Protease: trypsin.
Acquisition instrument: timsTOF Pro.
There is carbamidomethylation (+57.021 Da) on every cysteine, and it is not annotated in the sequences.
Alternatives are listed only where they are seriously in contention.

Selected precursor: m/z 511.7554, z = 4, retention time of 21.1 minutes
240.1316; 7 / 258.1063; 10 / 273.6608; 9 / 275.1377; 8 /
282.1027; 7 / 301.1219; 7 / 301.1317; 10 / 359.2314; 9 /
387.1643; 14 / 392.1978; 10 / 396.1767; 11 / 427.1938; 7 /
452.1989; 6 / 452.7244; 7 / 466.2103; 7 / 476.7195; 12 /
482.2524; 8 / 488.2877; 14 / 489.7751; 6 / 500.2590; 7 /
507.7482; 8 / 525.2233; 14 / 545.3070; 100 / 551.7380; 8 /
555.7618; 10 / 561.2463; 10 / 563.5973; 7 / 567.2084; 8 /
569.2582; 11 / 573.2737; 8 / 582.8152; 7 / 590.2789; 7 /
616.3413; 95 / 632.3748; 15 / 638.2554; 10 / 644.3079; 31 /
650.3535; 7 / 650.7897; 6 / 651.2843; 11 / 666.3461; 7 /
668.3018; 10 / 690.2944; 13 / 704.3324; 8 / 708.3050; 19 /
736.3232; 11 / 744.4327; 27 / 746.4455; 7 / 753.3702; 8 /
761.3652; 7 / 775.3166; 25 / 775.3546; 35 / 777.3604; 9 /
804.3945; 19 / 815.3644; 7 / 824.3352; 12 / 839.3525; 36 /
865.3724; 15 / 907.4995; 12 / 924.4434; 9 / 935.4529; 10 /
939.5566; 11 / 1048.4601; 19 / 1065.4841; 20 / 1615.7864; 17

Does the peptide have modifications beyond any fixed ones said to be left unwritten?
No, nothing to report.

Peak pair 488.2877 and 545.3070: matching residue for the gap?
Spacing 57.0193 -> glycine (G), residue mass 57.0215.

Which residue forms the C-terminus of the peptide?
Arginine, R.

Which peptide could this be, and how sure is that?
KYHAHDEANAYKAGEAIR (almost certain)

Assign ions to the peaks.
275.14 (b_2-NH3), 476.72 (b_8²⁺), 482.25 (b_4-H2O), 488.29 (y_4), 489.78 (y_9²⁺), 500.26 (b_4), 525.22 (b_9-NH3²⁺), 545.31 (y_5), 569.26 (b_10²⁺), 616.34 (y_6), 650.79 (b_11²⁺), 744.43 (y_7), 907.50 (y_8), 935.45 (b_17²⁺), 1048.46 (b_9-H2O), 1615.79 (y_15)

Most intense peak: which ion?
It is y_5 at m/z 545.3070: the last 5 residues (GEAIR), charge 1+.

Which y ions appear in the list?
y4, y5, y6, y7, y8, y9 and y15.

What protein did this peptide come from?
Small ribosomal subunit protein uS17 (rpsQ, B8H4E3), residues 41 to 58.